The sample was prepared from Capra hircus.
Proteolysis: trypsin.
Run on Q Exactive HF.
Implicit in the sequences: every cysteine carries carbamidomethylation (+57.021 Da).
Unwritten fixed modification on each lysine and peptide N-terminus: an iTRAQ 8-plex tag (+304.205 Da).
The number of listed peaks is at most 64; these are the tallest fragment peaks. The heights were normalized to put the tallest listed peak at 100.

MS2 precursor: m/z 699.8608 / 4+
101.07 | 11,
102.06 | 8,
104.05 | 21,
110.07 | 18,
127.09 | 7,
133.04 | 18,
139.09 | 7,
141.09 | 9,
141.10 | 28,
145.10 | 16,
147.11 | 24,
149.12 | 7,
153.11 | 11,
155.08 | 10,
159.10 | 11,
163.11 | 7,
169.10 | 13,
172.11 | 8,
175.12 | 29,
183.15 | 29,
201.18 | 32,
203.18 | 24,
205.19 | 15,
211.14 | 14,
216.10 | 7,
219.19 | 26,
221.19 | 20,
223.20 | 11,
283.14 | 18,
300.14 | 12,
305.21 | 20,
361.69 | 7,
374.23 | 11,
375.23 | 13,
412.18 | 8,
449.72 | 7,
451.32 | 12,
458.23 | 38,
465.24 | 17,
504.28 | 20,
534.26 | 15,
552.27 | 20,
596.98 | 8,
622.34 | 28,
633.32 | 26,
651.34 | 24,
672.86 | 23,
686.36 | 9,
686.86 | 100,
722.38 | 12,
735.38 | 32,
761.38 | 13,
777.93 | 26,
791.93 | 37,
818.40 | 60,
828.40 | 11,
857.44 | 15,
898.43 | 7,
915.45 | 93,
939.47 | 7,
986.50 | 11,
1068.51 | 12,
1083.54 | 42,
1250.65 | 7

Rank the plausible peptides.
CSVCKEPIMPAPGQEETVR
Estimated probability: 99%

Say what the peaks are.
175.12 [y1], 375.23 [y3], 504.28 [y4], 633.32 [y5], 761.38 [y6], 818.40 [y7], 915.45 [y8], 458.23 [y8(2+)], 986.50 [y9], 1083.54 [y10], 465.24 [b1], 552.27 [b2], 651.34 [b3], 622.34 [b5(2+)], 686.86 [b6(2+)], 735.38 [b7(2+)], 791.93 [b8(2+)], 857.44 [b9(2+)], 898.43 [y8-NH3], 449.72 [y8-NH3(2+)], 534.26 [b2-H2O], 127.09 [int. PG-CO], 155.08 [int. PG], 169.10 [int. PA], 183.15 [int. PI-CO], 211.14 [int. PI], 283.14 [int. PGQ], 300.14 [int. MPA], 412.18 [int. PGQE], 722.38 [int. CKE], 101.07 [immonium Q], 102.06 [immonium E], 104.05 [immonium M], 133.04 [immonium C(cam)]

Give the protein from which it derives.
LIM zinc-binding domain-containing protein (A0A8C2NI90), residues 583 to 601; it is shared, with other genes numbering 3.

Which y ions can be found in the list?
y1, y3, y4, y5, y6, y7, y8, y9 and y10.